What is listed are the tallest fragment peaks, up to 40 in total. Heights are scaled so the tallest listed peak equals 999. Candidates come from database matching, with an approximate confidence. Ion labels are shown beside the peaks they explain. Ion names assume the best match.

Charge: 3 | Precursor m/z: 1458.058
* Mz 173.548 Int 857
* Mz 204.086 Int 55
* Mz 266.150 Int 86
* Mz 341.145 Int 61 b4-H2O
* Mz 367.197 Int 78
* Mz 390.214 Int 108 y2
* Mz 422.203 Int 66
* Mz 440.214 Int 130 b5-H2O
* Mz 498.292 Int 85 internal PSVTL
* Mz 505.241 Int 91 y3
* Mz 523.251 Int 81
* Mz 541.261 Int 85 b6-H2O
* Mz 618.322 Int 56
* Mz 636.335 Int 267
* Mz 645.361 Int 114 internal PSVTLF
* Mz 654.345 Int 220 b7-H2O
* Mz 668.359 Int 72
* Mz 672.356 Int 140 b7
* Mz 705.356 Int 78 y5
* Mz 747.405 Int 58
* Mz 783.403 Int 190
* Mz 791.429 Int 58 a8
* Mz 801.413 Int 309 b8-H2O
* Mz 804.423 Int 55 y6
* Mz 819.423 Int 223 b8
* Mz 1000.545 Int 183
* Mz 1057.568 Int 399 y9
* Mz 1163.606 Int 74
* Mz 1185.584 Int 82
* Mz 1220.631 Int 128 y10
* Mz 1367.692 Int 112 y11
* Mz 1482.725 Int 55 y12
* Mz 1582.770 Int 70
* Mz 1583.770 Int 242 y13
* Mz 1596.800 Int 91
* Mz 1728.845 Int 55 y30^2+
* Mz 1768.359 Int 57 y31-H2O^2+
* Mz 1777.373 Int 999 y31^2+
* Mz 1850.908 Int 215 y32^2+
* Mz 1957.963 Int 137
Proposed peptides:
  SSPSVTLFPPSSEELETNKATLVC(+57.02)TITDFYPGVVTVDWK(+57.02) [0.35]

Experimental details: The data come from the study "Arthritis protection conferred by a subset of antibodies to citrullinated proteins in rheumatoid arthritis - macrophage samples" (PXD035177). Sample from Mus musculus. Sample details: material: macrophage protein extract; treatment: LPS stimulation overnight; dose: 500 ng/ml LPS; extract: immunoprecipitation with biotinylated monoclonal antibody. Digestion of the proteins employed trypsin. Run on Orbitrap Fusion Lumos, fragmented with HCD.